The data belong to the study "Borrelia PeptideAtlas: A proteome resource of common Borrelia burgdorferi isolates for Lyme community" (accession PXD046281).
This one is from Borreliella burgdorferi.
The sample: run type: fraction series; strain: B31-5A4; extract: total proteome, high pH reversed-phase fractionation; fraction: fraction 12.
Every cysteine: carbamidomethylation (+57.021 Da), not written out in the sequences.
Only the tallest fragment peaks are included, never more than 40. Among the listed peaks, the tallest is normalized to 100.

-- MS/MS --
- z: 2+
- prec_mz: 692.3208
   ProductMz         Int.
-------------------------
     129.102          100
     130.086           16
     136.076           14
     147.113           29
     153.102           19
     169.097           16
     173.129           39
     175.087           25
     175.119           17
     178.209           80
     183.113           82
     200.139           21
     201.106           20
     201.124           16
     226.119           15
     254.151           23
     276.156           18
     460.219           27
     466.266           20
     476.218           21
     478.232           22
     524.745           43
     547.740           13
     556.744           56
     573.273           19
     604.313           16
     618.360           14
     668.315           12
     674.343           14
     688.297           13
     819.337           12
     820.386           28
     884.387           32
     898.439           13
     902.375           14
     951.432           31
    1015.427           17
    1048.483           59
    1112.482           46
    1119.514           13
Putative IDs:
#1 VTAPMTDKDM(ox)MK (confidence 60%)
#2 VTAPMTDKDMM(ox)K (confidence 40%)
Measured neutral mass: 1382.627 Da
Assignments, assuming the first: 129.102: y1-18; 130.086: y1-17; 147.113: y1; 173.129: a2; 183.113: b2-18; 201.124: b2; 254.151: b3-18; 476.218: y4-64; 524.745: y9-64^2+; 547.740: y9-18^2+; 556.744: y9^2+; 573.273: int(PMTDK); 604.313: y5-64; 668.315: y5; 688.297: int(PMTDKD); 820.386: y7-64; 884.387: y7; 951.432: y8-64; 1015.427: y8; 1048.483: y9-64; 1112.482: y9; 1119.514: y10-64